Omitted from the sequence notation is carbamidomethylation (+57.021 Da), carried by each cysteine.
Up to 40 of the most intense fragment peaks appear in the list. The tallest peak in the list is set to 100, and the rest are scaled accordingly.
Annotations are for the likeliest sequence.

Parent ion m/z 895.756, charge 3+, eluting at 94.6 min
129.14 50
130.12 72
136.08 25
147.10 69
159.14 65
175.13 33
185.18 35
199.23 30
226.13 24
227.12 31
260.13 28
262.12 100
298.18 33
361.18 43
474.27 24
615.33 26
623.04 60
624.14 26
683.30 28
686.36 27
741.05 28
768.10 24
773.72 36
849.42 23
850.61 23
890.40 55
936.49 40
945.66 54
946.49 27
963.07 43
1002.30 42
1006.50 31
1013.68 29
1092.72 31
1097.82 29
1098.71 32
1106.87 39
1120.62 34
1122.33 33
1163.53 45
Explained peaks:
147.10	y1 +K
262.12	y2 +D
361.18	y3 +V
474.27	y4 +L
623.04	y10++
773.72	y12++ +WD
945.66	y16++
1002.30	y17++ +L
260.13	b3 +ATS
683.30	b7
963.07	b18++
1013.68	b19++ +T
1106.87	b20++ +W
1163.53	b21++ +L
129.14	y1-H2O
1097.82	b20-H2O++ or b20-NH3++
159.14	immonium W
Top hit: ATSGDNHLGGDDWDDRIVTWLVDK 0.90
Modifications: none
Calculated mass: 2684.2467 Da
Bond coverage: 11 of 23
Protein: Chaperone protein DnaK (dnaK, A0QQC8)
Location: 192-215
Taxon: Mycolicibacterium smegmatis
Stretches of unproven order: A1-S3, G4-H7, G9-D12, W13-D14, D15-V18

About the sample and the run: Source organism: Mycolicibacterium smegmatis. Whole-cell proteomics of Mycobacterium smegmatis wild type and a nagA deletion mutant grown in 7H9 medium to mid-exponential phase. The study asks how loss of the GlcNAc-6-P deacetylase NagA changes cell wall related protein abundance. Sample details: material: whole cells; medium: Middlebrook 7H9; time: mid-exponential phase (OD600 0.8); genotype: wild type. The digest was prepared with trypsin. The data come from Orbitrap Fusion. Fragment tolerance: 0.5 m/z.